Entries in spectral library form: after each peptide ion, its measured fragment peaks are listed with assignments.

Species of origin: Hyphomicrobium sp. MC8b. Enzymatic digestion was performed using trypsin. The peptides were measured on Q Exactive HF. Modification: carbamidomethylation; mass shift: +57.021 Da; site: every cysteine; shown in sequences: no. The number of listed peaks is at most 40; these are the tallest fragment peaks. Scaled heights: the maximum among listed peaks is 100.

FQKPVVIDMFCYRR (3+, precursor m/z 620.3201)
- 129.102	69.1
- 131.049	4.1
- 165.102	67.7
- 169.133	60.8 (PV-28 internal)
- 175.119	46.2 (y1)
- 185.164	5.7
- 186.091	5.0
- 187.143	3.7
- 194.296	3.6
- 197.128	76.2 (PV internal)
- 224.181	3.7
- 239.150	20.7
- 240.134	20.4
- 242.081	12.9
- 259.106	12.0 (b2-17)
- 276.133	23.6 (b2)
- 296.196	34.5 (PVV internal)
- 369.191	3.9
- 424.288	4.3 (KPVV internal)
- 466.714	44.4 (y6(2+))
- 472.252	6.9
- 524.307	6.7 (PVVID internal)
- 580.766	4.3 (y8(2+))
- 630.303	13.8 (y9(2+))
- 637.285	4.8 (y4-17)
- 679.840	21.2 (y10(2+))
- 682.864	4.1
- 715.927	4.0
- 728.363	100.0 (y11(2+))
- 758.309	7.5
- 784.364	6.2
- 792.411	14.7 (y12(2+))
- 915.388	12.1 (y6-17)
- 932.422	14.2 (y6)
- 988.409	4.2
- 1030.422	16.8 (y7-17)
- 1069.530	4.3
- 1143.501	14.3 (y8-17)
- 1242.557	15.6
- 1299.630	10.9
Chance of being right: 99%

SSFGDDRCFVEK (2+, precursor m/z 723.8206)
- 102.055	10.8 (imm. E)
- 120.081	100.0 (imm. F)
- 129.066	11.5
- 129.102	65.8 (y1-18)
- 130.086	41.3 (y1-17)
- 147.076	14.5 (a2)
- 147.113	42.4 (y1)
- 175.071	6.6 (b2)
- 207.113	4.5
- 212.911	5.3
- 212.934	6.3
- 240.134	12.0
- 258.144	41.9 (y2-18)
- 260.196	12.6
- 267.114	4.1
- 276.155	13.6 (y2)
- 295.110	10.9
- 366.148	41.3
- 435.680	5.5
- 437.220	10.8
- 465.216	17.4
- 522.710	4.8
- 680.300	3.8 (y11(2+))
- 751.282	4.3
- 807.350	3.8
- 838.429	4.0 (y6)
- 898.332	3.7
- 953.445	13.4 (y7)
- 969.419	3.8
- 997.404	10.7
- 1044.417	21.2 (a9)
- 1072.419	24.6 (b9)
- 1125.507	19.0 (y9)
- 1126.474	14.9
- 1143.496	19.2 (a10)
- 1144.484	16.9
- 1171.478	16.5 (b10)
- 1272.540	15.2
- 1300.531	11.6 (b11)
- 1318.525	4.9
Chance of being right: 99%

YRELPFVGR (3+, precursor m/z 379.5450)
- 84.045	8.2 (imm. E-18)
- 84.081	32.0
- 86.097	100.0 (imm. L/I)
- 110.072	9.0
- 116.071	7.8
- 120.081	33.8 (imm. F)
- 129.102	28.2
- 136.075	25.5 (imm. Y)
- 147.112	8.8
- 158.092	28.7 (y1-17)
- 175.118	58.9 (y1)
- 212.582	36.5
- 215.114	11.3 (y2-17)
- 217.134	8.2
- 232.141	44.7 (y2)
- 267.655	12.8
- 303.146	8.9 (b2-17)
- 316.181	14.2
- 331.209	51.8 (y3)
- 421.223	30.5 (a3)
- 449.214	62.0 (b3)
- 478.277	40.0 (y4)
- 534.302	33.8 (a4)
- 562.295	48.5 (b4)
- 575.330	8.5 (y5)
Chance of being right: 99%

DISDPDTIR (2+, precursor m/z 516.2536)
- 72.082	1.2
- 84.082	7.4
- 86.091	1.4
- 86.097	38.5 (imm. L/I)
- 88.040	3.9 (a1)
- 110.071	3.9
- 120.081	7.4
- 129.103	7.6
- 130.086	3.1
- 131.082	1.6
- 133.060	1.2
- 136.076	5.4
- 141.102	7.7
- 143.117	1.2
- 147.113	3.7
- 156.102	9.4
- 175.119	12.9 (y1)
- 183.113	5.4
- 184.097	1.5
- 187.145	2.5 (TI-28 internal)
- 199.180	3.3
- 201.123	100.0 (a2)
- 213.087	3.5 (DP internal)
- 214.041	2.5
- 215.139	1.2 (TI internal)
- 229.118	7.5 (b2)
- 288.203	2.6 (y2)
- 296.124	1.6 (PDT-18 internal)
- 301.169	4.0 (y5(2+))
- 314.134	4.5 (PDT internal)
- 345.226	1.0
- 389.250	19.1 (y3)
- 504.275	3.2 (y4)
- 583.319	1.1 (y5-18)
- 584.301	3.8 (y5-17)
- 601.330	50.7 (y5)
- 803.386	6.4 (y7)
Chance of being right: 99%

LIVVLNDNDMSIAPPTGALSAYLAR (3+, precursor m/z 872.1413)
- 191.118	4.7
- 197.128	7.1
- 199.108	4.8 (PT internal)
- 199.180	22.2 (a2)
- 201.122	6.6 (SI internal)
- 213.696	4.1
- 216.098	3.8
- 227.176	25.4 (b2)
- 228.136	4.0 (LN internal)
- 244.166	3.7
- 312.229	7.4 (IVV internal)
- 326.245	17.0 (b3)
- 396.224	8.9
- 412.184	3.8
- 424.219	7.6 (PPTGA internal)
- 425.313	11.3 (b4)
- 426.199	4.1
- 430.197	3.6
- 522.303	7.7 (y4)
- 560.312	18.1 (y11(2+))
- 593.344	4.3 (y5)
- 599.836	7.9 (y12-18(2+))
- 608.838	85.3 (y12(2+))
- 680.371	20.3 (y6)
- 793.457	13.7 (y7)
- 864.482	8.1 (y8)
- 921.519	27.2 (y9)
- 974.970	9.8
- 975.472	15.8
- 996.536	13.8 (b9)
- 1002.533	3.8
- 1022.560	23.1 (y10)
- 1101.626	4.1
- 1119.619	64.8 (y11)
- 1196.591	10.9 (b11-18)
- 1198.623	7.6
- 1199.647	8.9 (y12-17)
- 1216.668	100.0 (y12)
- 1229.630	3.6
- 1287.701	15.8 (y13)
Chance of being right: 90%